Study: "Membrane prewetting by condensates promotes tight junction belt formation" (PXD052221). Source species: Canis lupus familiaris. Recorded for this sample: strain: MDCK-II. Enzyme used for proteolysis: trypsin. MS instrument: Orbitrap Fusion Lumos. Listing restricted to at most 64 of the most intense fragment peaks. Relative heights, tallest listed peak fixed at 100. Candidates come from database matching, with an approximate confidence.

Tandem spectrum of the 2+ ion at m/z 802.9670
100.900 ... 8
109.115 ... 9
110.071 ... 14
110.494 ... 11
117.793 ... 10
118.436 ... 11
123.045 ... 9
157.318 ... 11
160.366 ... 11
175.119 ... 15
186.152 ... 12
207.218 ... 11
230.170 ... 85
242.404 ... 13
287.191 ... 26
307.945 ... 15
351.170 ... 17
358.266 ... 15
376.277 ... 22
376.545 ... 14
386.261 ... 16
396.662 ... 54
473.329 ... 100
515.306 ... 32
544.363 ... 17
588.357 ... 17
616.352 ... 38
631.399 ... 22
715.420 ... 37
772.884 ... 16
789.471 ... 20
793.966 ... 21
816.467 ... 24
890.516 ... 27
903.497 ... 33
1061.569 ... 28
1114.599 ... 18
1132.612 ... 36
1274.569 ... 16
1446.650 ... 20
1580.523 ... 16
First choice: (tmt)-GVETVTSASAPK(tmt) 0.99
Molecular formula: C64[13C]8H123N15[15N]2O23; Error: +0.5 ppm; Cleavages seen: 11 of 11; From protein: Zinc finger protein 638 (ZNF638, A0A8I3PFL8); Protein's organism: Canis lupus; Measured neutral mass: 1603.919 Da; Order not shown by the fragments: none
What each peak is: 230.170 cleaved tag, 287.191 b1, 358.266 a2, 376.277 y1, 386.261 b2, 473.329 y2, 515.306 b3, 544.363 y3, 588.357 a4, 616.352 b4, 631.399 y4, 715.420 b5, 789.471 y6, 793.966 parent-18^2+, 816.467 b6, 890.516 y7, 903.497 b7, 1061.569 b9, 1114.599 b10-18, 1132.612 b10